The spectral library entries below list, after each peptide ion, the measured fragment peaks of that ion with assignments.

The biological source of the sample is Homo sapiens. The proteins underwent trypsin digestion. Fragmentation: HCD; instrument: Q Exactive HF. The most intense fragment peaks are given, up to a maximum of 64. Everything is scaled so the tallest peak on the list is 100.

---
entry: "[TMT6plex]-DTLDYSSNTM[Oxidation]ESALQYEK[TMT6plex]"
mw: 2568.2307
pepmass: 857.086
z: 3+
mzs: [110.072, 136.076, 167.082, 185.092, 198.087, 199.071, 208.084, 214.053, 216.098, 230.170, 230.176, 231.080, 242.150, 247.108, 249.090, 259.074, 268.092, 270.108, 277.085, 282.108, 285.119, 345.197, 346.106, 364.117, 376.275, 378.133, 384.296, 389.719, 418.249, 446.245, 454.746, 487.307, 505.318, 531.334, 559.329, 591.777, 595.780, 604.785, 613.790, 632.797, 668.381, 674.355, 745.829, 778.430, 779.411, 796.440, 809.424, 837.419, 896.457, 906.440, 909.524, 924.451, 975.461, 980.560, 983.487, 993.471, 1011.483, 1067.593, 1097.527, 1107.515, 1125.526, 1196.634, 1208.564, 1226.573]
intensities: [5, 20, 5, 5, 6, 4, 7, 6, 5, 44, 5, 4, 6, 5, 10, 7, 4, 4, 9, 3, 5, 11, 8, 3, 47, 4, 4, 4, 4, 14, 9, 9, 48, 4, 16, 3, 5, 16, 8, 5, 64, 100, 3, 9, 19, 28, 7, 43, 6, 15, 21, 30, 3, 9, 5, 12, 16, 7, 3, 5, 21, 4, 5, 6]
annotation: [null, "immonium Y", null, null, "internal-NT-H2O", null, null, null, "internal-NT", "whole tag", null, "internal-TM[Oxidation]-H2O", "internal-LQ", null, "internal-TM[Oxidation]", "internal-M[Oxidation]E-H2O", null, null, "internal-M[Oxidation]E", null, null, "b1", "internal-M[Oxidation]ES-H2O", "internal-M[Oxidation]ES", "y1", "internal-TM[Oxidation]E", null, "y4-H2O²⁺", "a2", "b2", null, "y2-H2O", "y2", "a3", "b3", null, null, null, null, null, "y3", "b4", null, "y4-H2O", "y4-NH3", "y4", "a5", "b5", "a6", "b6-H2O", "y5", "b6", null, "y6", "a7", "b7-H2O", "b7", "y7", "a8", "b8-H2O", "b8", "y8", "b9-H2O", "b9"]
Estimated confidence: confident, 99%

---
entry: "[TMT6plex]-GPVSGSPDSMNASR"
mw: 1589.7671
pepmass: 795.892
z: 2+
mzs: [110.072, 112.087, 138.055, 158.092, 169.133, 173.149, 175.119, 176.166, 185.092, 186.153, 188.159, 188.166, 208.659, 208.665, 208.669, 208.677, 212.282, 213.087, 230.170, 230.176, 245.124, 259.197, 262.151, 273.212, 287.191, 300.119, 301.207, 304.363, 331.218, 333.123, 372.243, 376.275, 384.245, 405.399, 430.205, 455.317, 483.313, 507.258, 509.292, 520.316, 570.345, 627.366, 647.293, 665.303, 686.404, 696.388, 714.397, 762.756, 779.393, 877.382, 926.477, 964.410, 996.505, 1013.509, 1021.433, 1108.465, 1258.593, 1304.591, 1305.592, 1416.622, 1418.642, 1419.634, 1434.653, 1436.654]
intensities: [9, 5, 9, 16, 7, 12, 21, 6, 6, 14, 9, 5, 41, 6, 5, 5, 5, 8, 100, 18, 6, 18, 5, 6, 24, 12, 11, 4, 5, 5, 10, 12, 6, 5, 5, 17, 22, 5, 5, 5, 12, 18, 7, 60, 11, 5, 31, 5, 5, 11, 26, 6, 5, 13, 6, 13, 6, 5, 11, 5, 9, 12, 6, 31]
annotation: [null, "immonium R-NH3", null, "y1-NH3", null, null, "y1", null, "internal-SP", null, null, null, null, null, null, null, null, "internal-PD", "whole tag", null, "y2-NH3", "a1", "y2", null, "b1", "internal-SPD", null, null, null, "internal-SMN", null, null, "b2", null, "y4-NH3", "a3", "b3", null, null, null, "b4", "b5", "y6-H2O", "y6", "a6", "b6-H2O", "b6", null, null, "y8", "b8", "y9", null, "b9", "y10", "y11", "b11", "y13", null, null, null, null, null, null]
Estimated confidence: confident, 99%

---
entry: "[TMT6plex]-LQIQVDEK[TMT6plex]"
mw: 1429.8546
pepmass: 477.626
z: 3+
mzs: [110.072, 120.081, 136.076, 173.150, 176.160, 181.061, 183.113, 186.124, 188.160, 200.139, 211.108, 214.118, 217.082, 222.163, 228.134, 230.170, 230.176, 236.160, 242.150, 245.077, 270.191, 315.259, 331.217, 343.254, 357.659, 359.212, 360.281, 374.223, 376.276, 384.296, 431.245, 443.318, 457.304, 458.281, 470.310, 471.313, 473.329, 487.308, 490.319, 493.297, 499.323, 505.318, 521.292, 539.339, 539.374, 556.402, 567.371, 573.308, 584.397, 586.346, 601.350, 601.424, 602.335, 620.345, 622.339, 650.334, 684.460, 703.354, 712.455, 719.413, 751.382, 779.376, 830.409, 831.411]
intensities: [6, 13, 5, 3, 2, 2, 8, 2, 2, 2, 2, 2, 3, 3, 2, 46, 6, 5, 2, 2, 3, 8, 2, 35, 2, 8, 17, 2, 38, 5, 2, 10, 2, 3, 4, 100, 3, 7, 6, 2, 2, 28, 3, 5, 2, 12, 2, 9, 22, 2, 2, 5, 2, 26, 2, 4, 3, 2, 13, 12, 2, 2, 2, 3]
annotation: [null, null, null, null, null, null, null, null, null, "internal-QV-CO", null, null, "internal-DE-CO", null, "internal-QV", "whole tag", null, null, "internal-QI", "internal-DE", null, "a1", null, "b1", null, null, null, null, "y1", null, null, "a2", null, null, null, "b2", null, "y2-H2O", null, null, null, "y2", null, null, null, "a3", "b3-NH3", null, "b3", null, null, null, "y3-H2O", "y3", null, null, "a4", null, "b4", "y4", null, null, null, null]
Estimated confidence: confident, 99%

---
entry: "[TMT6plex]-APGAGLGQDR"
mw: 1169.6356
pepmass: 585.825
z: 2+
mzs: [112.087, 115.087, 116.071, 155.081, 158.056, 158.092, 173.150, 175.119, 176.160, 186.087, 186.153, 188.160, 208.219, 226.118, 229.167, 229.186, 230.170, 230.176, 255.145, 271.176, 273.119, 273.212, 283.140, 284.087, 290.145, 299.171, 301.114, 301.207, 368.229, 384.151, 396.224, 425.251, 435.235, 441.173, 455.281, 458.199, 470.272, 475.226, 498.324, 526.319, 581.304, 583.340, 588.309, 628.304, 645.331, 668.429, 696.330, 696.424, 713.357, 714.340, 716.368, 753.444, 773.389, 810.410, 852.432, 853.416, 870.442, 941.480, 995.488, 998.503, 1012.516, 1013.516, 1015.526, 1016.523]
intensities: [6, 3, 7, 7, 3, 8, 7, 53, 4, 5, 7, 5, 7, 7, 4, 3, 100, 6, 3, 3, 6, 49, 13, 3, 4, 3, 3, 42, 16, 3, 7, 3, 4, 7, 6, 4, 4, 7, 3, 8, 3, 28, 3, 4, 6, 7, 14, 7, 4, 3, 5, 5, 13, 7, 3, 12, 52, 7, 3, 6, 11, 14, 8, 32]
annotation: ["immonium R-NH3", null, null, "internal-PG", null, "y1-NH3", null, "y1", null, "internal-GQ", null, null, null, "internal-PGA", null, null, "whole tag", null, null, null, "y2-NH3", "a1", "internal-PGAG", null, "y2", "internal-LGQ", "internal-GQD", "b1", null, null, "internal-PGAGL", null, null, null, "b3", "y4-NH3", null, "y4", "a4", "b4", null, "b5", "y5", "y6-NH3", "y6", "a6", null, "b6", null, null, "y7", "b7", "y8", null, "y9-H2O", "y9-NH3", "y9", null, null, null, null, null, null, null]
Estimated confidence: confident, 99%